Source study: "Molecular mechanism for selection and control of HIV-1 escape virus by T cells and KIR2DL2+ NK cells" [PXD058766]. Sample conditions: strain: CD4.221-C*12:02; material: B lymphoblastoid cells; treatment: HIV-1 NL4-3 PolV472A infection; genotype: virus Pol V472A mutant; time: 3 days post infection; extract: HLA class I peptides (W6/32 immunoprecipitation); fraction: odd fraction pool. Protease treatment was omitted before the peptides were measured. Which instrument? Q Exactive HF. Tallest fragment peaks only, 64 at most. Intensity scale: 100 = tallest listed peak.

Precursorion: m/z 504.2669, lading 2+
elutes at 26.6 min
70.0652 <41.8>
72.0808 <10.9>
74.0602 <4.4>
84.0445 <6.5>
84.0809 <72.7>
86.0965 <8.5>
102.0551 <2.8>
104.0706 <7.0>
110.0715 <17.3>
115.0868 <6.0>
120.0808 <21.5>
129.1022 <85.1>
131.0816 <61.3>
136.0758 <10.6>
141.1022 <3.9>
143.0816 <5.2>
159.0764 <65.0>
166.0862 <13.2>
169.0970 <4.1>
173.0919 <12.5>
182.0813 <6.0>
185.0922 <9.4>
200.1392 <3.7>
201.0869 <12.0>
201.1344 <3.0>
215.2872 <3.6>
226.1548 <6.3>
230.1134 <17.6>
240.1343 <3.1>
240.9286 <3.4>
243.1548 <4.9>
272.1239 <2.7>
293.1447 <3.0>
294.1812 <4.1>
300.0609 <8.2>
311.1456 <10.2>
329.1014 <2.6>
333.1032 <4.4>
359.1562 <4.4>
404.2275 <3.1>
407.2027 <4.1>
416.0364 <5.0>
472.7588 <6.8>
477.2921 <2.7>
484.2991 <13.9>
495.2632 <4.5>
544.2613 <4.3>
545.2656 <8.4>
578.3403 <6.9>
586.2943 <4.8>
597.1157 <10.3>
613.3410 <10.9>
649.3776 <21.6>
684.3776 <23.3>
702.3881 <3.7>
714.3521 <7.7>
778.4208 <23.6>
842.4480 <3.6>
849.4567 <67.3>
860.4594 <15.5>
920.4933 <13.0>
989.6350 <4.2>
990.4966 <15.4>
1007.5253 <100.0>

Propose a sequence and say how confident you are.
SAAEARQKF - almost certain

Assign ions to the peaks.
immonium E-H2O 84.04
immonium K-NH3 84.08
immonium E 102.06
immonium F 120.08
a2 131.08
b2 159.08
y1 166.09
b3 230.11
int. AAE 272.12
y2 294.18
b4 359.16
y3-H2O 404.23
int. ARQK 484.30
parent-H2O++ 495.26
y4 578.34
b6 586.29
y5 649.38
b7 714.35
y6 778.42
b8 842.45
y7 849.46
y8 920.49
parent 1007.53

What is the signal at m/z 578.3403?
m/z 578.3403 is assigned as y4, that is, the last 4 residues (RQKF), charge 1+.

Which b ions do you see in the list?
b2, b3, b4, b6, b7 and b8.

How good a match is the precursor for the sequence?
That is an error of -0.3 ppm, since the calculated m/z is 504.2671.